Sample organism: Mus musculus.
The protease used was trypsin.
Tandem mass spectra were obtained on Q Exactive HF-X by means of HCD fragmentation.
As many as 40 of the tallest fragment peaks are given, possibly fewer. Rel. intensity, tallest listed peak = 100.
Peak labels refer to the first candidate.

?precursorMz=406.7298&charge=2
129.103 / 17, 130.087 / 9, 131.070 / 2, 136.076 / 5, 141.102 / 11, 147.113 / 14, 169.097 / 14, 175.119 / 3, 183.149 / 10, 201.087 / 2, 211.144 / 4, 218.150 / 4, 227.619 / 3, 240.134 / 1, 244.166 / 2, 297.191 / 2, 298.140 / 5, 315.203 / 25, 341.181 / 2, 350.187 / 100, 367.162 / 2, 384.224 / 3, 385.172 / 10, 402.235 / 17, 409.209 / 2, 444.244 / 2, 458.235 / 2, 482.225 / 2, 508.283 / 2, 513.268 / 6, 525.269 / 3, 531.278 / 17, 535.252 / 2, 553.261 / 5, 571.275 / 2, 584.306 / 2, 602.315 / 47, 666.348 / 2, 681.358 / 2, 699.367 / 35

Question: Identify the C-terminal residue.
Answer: The residue is lysine (K).

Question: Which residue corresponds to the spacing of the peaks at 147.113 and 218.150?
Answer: Observed 71.037, residue mass 71.037, matched to alanine (A).

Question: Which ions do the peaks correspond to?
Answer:
m/z 147.11: y1
m/z 218.15: y2
m/z 315.20: y3
m/z 402.24: y4
m/z 531.28: y5
m/z 602.32: y6
m/z 699.37: y7
m/z 350.19: y7++
m/z 211.14: b2
m/z 666.35: b7
m/z 129.10: y1-H2O
m/z 130.09: y1-NH3
m/z 297.19: y3-H2O
m/z 384.22: y4-H2O
m/z 513.27: y5-H2O
m/z 584.31: y6-H2O
m/z 681.36: y7-H2O
m/z 341.18: y7-H2O++
m/z 183.15: a2
m/z 141.10: PA-CO internal
m/z 169.10: PA internal
m/z 201.09: AE internal
m/z 298.14: PAE internal
m/z 385.17: PAES internal
m/z 482.23: PAESP internal
m/z 553.26: PAESPA internal

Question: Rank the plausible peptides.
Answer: LPAESPAK
Posterior probability: 99%
Runners-up: none close

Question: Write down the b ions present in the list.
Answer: b2 and b7.

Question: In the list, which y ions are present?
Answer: y1, y2, y3, y4, y5, y6 and y7.

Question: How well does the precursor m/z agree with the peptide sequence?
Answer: Theoretical m/z = 406.7293, thus error = +1.3 ppm.